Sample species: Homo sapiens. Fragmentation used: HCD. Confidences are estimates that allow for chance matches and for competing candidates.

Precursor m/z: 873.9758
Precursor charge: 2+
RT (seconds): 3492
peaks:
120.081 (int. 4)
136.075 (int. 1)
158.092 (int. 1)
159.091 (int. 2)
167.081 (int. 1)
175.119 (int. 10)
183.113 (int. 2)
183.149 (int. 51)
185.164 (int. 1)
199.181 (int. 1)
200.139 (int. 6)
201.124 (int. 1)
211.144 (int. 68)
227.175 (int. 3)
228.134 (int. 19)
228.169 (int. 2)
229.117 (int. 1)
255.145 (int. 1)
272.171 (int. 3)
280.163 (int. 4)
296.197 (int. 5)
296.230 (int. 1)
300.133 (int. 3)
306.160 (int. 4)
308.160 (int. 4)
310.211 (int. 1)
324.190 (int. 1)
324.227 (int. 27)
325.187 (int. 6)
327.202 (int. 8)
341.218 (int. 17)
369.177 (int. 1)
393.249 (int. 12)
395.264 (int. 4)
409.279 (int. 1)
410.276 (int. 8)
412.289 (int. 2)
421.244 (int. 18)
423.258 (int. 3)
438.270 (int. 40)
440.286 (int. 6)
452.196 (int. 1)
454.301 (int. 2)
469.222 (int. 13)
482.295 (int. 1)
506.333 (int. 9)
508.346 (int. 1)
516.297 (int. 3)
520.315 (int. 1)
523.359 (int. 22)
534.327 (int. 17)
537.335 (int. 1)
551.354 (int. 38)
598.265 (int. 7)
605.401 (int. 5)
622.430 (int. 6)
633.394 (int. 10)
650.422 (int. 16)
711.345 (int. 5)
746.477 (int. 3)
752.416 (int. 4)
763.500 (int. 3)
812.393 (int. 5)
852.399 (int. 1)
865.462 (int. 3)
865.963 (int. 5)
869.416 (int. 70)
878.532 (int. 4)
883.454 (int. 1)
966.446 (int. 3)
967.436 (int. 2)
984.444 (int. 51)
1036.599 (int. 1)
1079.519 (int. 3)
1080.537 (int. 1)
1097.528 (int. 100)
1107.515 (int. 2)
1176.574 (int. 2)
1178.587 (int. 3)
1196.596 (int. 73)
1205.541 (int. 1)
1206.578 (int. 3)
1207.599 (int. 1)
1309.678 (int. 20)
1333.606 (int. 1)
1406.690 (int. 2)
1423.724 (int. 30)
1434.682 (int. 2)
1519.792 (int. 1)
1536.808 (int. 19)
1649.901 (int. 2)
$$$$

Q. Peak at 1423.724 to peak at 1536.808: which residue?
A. They sit 113.084 apart, and that matches leucine or isoleucine (L/I) (residue mass 113.084).

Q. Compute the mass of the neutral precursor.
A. The calculation (m/z − 1.00728) × 2 returns 1745.937 Da.

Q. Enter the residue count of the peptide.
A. It contains 15 residues.

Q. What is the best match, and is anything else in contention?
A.
1) PLLNLVLDGTIEYMR (0.99)

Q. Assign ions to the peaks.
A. {"136.075": "imm Y", "158.092": "y1-NH3", "175.119": "y1", "183.149": "a2", "199.181": "int(LL-CO)", "200.139": "int(LN-CO)", "201.124": "int(LD-CO)", "211.144": "b2", "227.175": "int(LL)", "228.134": "int(LN)", "229.117": "int(LD)", "296.230": "a3", "306.160": "y2", "324.227": "b3", "327.202": "int(NLV)", "341.218": "int(LLN)", "410.276": "a4", "421.244": "b4-NH3", "438.270": "b4", "440.286": "int(LNLV)", "452.196": "y3-NH3", "454.301": "int(LLNL)", "469.222": "y3", "523.359": "a5", "534.327": "b5-NH3", "551.354": "b5", "598.265": "y4", "622.430": "a6", "633.394": "b6-NH3", "650.422": "b6", "711.345": "y5", "746.477": "b7-NH3", "763.500": "b7", "812.393": "y6", "852.399": "y7-NH3", "865.462": "precursor-NH3^2+", "865.963": "precursor-NH3^2+ 13C", "869.416": "y7", "878.532": "b8", "984.444": "y8", "1036.599": "b10", "1079.519": "y9-H2O", "1097.528": "y9", "1178.587": "y10-H2O", "1196.596": "y10", "1309.678": "y11", "1406.690": "y12-NH3", "1423.724": "y12", "1519.792": "y13-NH3", "1536.808": "y13", "1649.901": "y14"}